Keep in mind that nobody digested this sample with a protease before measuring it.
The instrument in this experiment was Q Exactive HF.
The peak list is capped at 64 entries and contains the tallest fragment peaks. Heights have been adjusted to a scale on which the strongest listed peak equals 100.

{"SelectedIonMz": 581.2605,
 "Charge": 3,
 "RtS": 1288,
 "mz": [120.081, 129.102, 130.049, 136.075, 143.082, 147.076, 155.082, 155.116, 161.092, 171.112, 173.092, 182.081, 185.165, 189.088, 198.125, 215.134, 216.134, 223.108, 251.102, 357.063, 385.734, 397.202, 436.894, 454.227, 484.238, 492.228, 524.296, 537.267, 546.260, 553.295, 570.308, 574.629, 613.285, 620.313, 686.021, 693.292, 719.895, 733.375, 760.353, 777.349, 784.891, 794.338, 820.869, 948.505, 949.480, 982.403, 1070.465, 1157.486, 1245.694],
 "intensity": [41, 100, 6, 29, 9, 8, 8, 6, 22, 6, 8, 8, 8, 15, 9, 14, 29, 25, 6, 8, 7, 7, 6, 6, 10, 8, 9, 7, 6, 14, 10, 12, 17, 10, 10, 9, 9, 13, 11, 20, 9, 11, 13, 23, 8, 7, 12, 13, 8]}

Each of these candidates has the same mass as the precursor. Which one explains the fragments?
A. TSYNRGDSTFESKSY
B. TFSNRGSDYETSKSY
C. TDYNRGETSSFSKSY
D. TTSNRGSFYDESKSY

Select A (TSYNRGDSTFESKSY). Matched b and y ions per candidate: 10 for A, 5 for B, 4 for C and 5 for D.

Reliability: 99%
Peak identities: imm F at 120.081, imm Y at 136.075, a2+ at 161.092, y1+ at 182.081, b2+ at 189.088, y2-H2O+ at 251.102, y3+ at 397.202, y4+ at 484.238, y5+ at 613.285, y6+ at 760.353, y13++ at 777.349, b7+ at 794.338, y14++ at 820.869, b9+ at 982.403